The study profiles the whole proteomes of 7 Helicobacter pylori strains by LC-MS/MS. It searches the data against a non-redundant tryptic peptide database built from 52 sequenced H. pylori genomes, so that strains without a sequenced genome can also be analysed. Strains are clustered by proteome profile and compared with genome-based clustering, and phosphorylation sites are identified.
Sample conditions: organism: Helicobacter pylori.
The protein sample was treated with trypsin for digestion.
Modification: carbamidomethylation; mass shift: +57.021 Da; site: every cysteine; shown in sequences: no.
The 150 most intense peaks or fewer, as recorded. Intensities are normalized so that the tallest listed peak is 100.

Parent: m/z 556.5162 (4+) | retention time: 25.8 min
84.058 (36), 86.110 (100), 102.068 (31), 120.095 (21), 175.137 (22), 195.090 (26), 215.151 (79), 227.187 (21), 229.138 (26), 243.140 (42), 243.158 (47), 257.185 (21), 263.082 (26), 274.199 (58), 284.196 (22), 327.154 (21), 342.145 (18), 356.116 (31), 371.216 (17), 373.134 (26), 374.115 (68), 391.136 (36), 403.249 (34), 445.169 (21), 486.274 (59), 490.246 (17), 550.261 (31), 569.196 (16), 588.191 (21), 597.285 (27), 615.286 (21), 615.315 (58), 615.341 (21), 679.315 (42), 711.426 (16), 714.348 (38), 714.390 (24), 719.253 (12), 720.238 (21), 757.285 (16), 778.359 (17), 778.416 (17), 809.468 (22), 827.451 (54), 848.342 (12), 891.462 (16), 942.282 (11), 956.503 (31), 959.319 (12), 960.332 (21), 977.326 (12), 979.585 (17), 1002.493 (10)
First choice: QDM(ox)VDDQELLELVEM(ox)EVR (strong, 90%)
Calculated mass: 2222.0083 Da
Explained intensity: 32%
Backbone bonds with an ion: 8 of 17
Precursor neutral mass: 2222.036 Da
What each peak is: 374.115 b3-NH3, 615.315 y10-NH3 2+, 827.451 y7-CH4SO, 679.315 y5, 391.136 b3, 550.261 y4, 956.503 y8-CH4SO, 373.134 int(DQE), 588.191 b5-NH3, 720.238 b6, 960.332 b8-NH3, 778.359 y6, 891.462 y7, 848.342 b7, 959.319 b8-H2O, 977.326 b8, 1002.493 y8-H2O